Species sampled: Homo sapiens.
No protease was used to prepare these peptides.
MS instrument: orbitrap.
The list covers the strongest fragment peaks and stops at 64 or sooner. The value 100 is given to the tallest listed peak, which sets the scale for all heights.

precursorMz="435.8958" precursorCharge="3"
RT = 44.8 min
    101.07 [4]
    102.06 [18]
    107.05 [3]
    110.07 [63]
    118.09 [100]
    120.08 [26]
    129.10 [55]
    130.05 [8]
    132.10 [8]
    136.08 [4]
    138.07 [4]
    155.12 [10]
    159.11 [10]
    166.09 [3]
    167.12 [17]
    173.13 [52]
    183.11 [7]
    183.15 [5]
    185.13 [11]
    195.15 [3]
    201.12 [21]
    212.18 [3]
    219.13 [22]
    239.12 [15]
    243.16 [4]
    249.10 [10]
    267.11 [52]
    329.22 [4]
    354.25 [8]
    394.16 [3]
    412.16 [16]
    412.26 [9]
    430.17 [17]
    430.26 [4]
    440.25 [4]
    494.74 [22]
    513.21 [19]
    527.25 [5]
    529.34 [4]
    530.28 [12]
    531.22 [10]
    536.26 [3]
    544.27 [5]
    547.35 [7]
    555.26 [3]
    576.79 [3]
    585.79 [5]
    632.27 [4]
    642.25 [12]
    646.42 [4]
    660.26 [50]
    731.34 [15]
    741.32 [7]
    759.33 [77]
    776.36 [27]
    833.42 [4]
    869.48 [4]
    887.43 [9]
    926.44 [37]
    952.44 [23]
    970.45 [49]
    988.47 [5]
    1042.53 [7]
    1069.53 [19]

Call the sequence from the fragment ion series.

Precursor m/z 435.8958 at 3+ works out to 1304.666 Da neutral mass.

y-ion ladder, read starting at the C-terminus, from H2O plus a proton (19.018):
y1 118.09: +99.07 = V
y2 219.13: +101.04 = T
y(n) 547.35: +328.22 = a gap that this step does not resolve
y(n) 646.42: +99.07 = V
From the final y ion to the full peptide (MH+): 659.25 = a gap that this step does not resolve

b ions: N-terminus first, starting mass one proton (1.007):
b2 267.11: +266.10 = a gap that may be E + H (this step gives no order)
b3 430.17: +163.06 = Y
b4 531.22: +101.05 = T
b5 660.26: +129.04 = E
b6 759.33: +99.07 = V
b7 887.43: +128.10 = K
b8 988.47: +101.04 = T
Delta mass, final b ion to full peptide (MH+ minus water): 299.19 = a gap that this step does not resolve

The complement of y 219.13 lies 99.08 from b 988.47: V

Putting the steps together: <gap 266.10>YTEVKTVTV. This is not a full sequence.

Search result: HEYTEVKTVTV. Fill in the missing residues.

The gap of 266.10 is HE, calculated 266.102.
The whole peptide comes to 1304.661 Da, against 1304.666 measured.

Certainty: high, 99%
Peak assignments: y1 118.09 | y2 219.13 | y5 547.35 | y6 646.42 | b2 267.11 | b3 430.17 | b4 531.22 | b5 660.26 | b6 759.33 | b7 887.43 | b8 988.47 | b8²⁺ 494.74 | b9²⁺ 544.27 | y2-H2O 201.12 | y5-H2O 529.34 | b2-H2O 249.10 | b3-H2O 412.16 | b4-H2O 513.21 | b5-H2O 642.25 | b6-H2O 741.32 | b9-H2O 1069.53 | b10-H2O²⁺ 585.79 | a2 239.12 | a5 632.27 | a6 731.34 | int(VKT) 329.22 | int(EYT) 394.16 | int(KTVT) 430.26 | immonium E 102.06 | immonium H 110.07 | immonium Y 136.08